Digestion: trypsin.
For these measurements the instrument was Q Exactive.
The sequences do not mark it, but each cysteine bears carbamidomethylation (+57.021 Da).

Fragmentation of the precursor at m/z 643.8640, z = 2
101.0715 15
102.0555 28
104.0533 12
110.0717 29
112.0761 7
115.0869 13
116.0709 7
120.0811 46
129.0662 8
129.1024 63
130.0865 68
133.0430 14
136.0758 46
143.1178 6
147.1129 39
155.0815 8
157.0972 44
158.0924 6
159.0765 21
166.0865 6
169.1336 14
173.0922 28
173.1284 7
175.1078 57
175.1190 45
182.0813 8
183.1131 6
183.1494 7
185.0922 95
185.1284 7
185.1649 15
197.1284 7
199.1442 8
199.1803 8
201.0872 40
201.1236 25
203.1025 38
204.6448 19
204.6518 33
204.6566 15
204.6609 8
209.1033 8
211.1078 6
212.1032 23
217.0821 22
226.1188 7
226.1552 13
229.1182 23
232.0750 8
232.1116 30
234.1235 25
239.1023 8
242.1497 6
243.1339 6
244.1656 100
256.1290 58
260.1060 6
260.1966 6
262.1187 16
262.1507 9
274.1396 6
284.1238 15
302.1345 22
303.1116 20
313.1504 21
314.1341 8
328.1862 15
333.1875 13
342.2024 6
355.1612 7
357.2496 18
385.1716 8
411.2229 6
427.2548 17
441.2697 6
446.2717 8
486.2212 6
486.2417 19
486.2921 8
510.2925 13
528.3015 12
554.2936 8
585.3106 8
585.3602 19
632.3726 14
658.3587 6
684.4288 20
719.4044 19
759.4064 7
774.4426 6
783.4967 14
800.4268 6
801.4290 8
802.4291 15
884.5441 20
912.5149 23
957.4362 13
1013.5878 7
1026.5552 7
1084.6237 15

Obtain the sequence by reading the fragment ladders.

Precursor m/z 643.8640, charge 2+, neutral mass 1285.713 Da.

The y ladder begins at 19.018 (water plus a proton) and is read from the C-terminus:
y1 147.1129: +128.0951 = K
y2 244.1656: +97.0527 = P
y3 357.2496: +113.0840 = L/I
y4 486.2921: +129.0425 = E
y5 585.3602: +99.0681 = V
y6 684.4288: +99.0686 = V
y7 783.4967: +99.0679 = V
y8 884.5441: +101.0474 = T
y9 1013.5878: +129.0437 = E
y10 1084.6237: +71.0359 = A
Delta mass, final y ion to intact peptide (MH+): 202.10 = a gap (could be A + M, or T + T, in either order)

b ladder from the N-terminus, baseline proton = 1.007:
b2 203.1025: +202.0952 = a gap (could be A + M, or T + T, in either order)
b3 274.1396: +71.0371 = A
b ion 801.4290: +527.2894 = a gap (residues unknown)

The steps fix [202.0952]AETVVVELPK, where a mass stands for residues that they leave open. Each L may be isoleucine.

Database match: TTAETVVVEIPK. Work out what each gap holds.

- TT: calculated 202.095, observed 202.0952
Peptide mass: 1285.713 Da (calculated).

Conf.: confident, 99%
What each peak is:
147.1129 y1
244.1656 y2
357.2496 y3
486.2921 y4
585.3602 y5
684.4288 y6
783.4967 y7
884.5441 y8
1013.5878 y9
1084.6237 y10
203.1025 b2
274.1396 b3
801.4290 b8
129.1024 y1-18
130.0865 y1-17
226.1552 y2-18
185.0922 b2-18
256.1290 b3-18
385.1716 b4-18
486.2212 b5-18
175.1078 a2
284.1238 TAE-18 internal
302.1345 TAE internal
328.1862 VVE internal
342.2024 VEI internal
427.2548 VVVE internal
441.2697 VVEI internal
102.0555 immonium E